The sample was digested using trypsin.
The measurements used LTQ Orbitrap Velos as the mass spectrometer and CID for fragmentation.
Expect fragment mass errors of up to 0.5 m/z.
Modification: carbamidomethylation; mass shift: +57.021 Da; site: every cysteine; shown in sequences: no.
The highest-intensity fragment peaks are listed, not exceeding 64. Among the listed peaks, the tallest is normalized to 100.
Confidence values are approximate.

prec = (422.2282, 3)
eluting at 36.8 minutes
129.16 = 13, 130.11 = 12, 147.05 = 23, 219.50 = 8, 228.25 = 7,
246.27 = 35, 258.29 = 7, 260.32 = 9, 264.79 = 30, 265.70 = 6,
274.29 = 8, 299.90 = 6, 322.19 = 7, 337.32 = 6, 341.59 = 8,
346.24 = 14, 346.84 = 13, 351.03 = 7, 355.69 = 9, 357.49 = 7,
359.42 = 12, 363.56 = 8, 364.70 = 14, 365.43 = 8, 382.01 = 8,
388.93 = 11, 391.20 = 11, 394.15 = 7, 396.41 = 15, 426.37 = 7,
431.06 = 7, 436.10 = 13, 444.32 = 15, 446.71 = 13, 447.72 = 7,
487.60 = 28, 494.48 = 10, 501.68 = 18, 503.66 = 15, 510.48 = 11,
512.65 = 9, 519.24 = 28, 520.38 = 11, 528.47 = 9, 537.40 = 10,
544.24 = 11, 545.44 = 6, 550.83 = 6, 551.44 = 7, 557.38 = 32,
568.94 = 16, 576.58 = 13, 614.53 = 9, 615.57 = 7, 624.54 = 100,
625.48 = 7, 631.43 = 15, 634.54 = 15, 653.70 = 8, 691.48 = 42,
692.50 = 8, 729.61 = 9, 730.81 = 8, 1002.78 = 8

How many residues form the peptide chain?
It has 11 residues.

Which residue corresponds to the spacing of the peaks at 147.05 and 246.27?
The two peaks differ by 99.22; this matches valine (V), residue mass 99.07.

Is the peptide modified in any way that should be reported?
No modifications to list.

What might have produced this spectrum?
QFKGLGDCIVK, probability 99%

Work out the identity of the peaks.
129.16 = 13 [y1-H2O], 130.11 = 12 [unassigned], 147.05 = 23 [y1], 219.50 = 8 [unassigned], 228.25 = 7 [y2-H2O],
246.27 = 35 [y2], 258.29 = 7 [b2-H2O], 260.32 = 9 [y4^2], 264.79 = 30 [unassigned], 265.70 = 6 [unassigned],
274.29 = 8 [unassigned], 299.90 = 6 [unassigned], 322.19 = 7 [unassigned], 337.32 = 6 [y6-H2O^2], 341.59 = 8 [unassigned],
346.24 = 14 [y6^2], 346.84 = 13 [unassigned], 351.03 = 7 [unassigned], 355.69 = 9 [unassigned], 357.49 = 7 [unassigned],
359.42 = 12 [y3], 363.56 = 8 [unassigned], 364.70 = 14 [unassigned], 365.43 = 8 [unassigned], 382.01 = 8 [unassigned],
388.93 = 11 [unassigned], 391.20 = 11 [unassigned], 394.15 = 7 [unassigned], 396.41 = 15 [unassigned], 426.37 = 7 [unassigned],
431.06 = 7 [unassigned], 436.10 = 13 [unassigned], 444.32 = 15 [b4-NH3], 446.71 = 13 [unassigned], 447.72 = 7 [unassigned],
487.60 = 28 [unassigned], 494.48 = 10 [unassigned], 501.68 = 18 [unassigned], 503.66 = 15 [unassigned], 510.48 = 11 [b9^2],
512.65 = 9 [unassigned], 519.24 = 28 [y4], 520.38 = 11 [y4 isotope], 528.47 = 9 [unassigned], 537.40 = 10 [unassigned],
544.24 = 11 [unassigned], 545.44 = 6 [unassigned], 550.83 = 6 [b10-H2O^2], 551.44 = 7 [unassigned], 557.38 = 32 [unassigned],
568.94 = 16 [y10^2], 576.58 = 13 [unassigned], 614.53 = 9 [unassigned], 615.57 = 7 [unassigned], 624.54 = 100 [unassigned],
625.48 = 7 [unassigned], 631.43 = 15 [b6], 634.54 = 15 [y5], 653.70 = 8 [unassigned], 691.48 = 42 [y6],
692.50 = 8 [y6 isotope], 729.61 = 9 [unassigned], 730.81 = 8 [unassigned], 1002.78 = 8 [unassigned]

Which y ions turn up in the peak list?
y1, y2, y3, y4, y5, y6 and y10.

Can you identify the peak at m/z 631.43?
Peak m/z 631.43 -> b6: the first 6 residues (QFKGLG), charge 1+.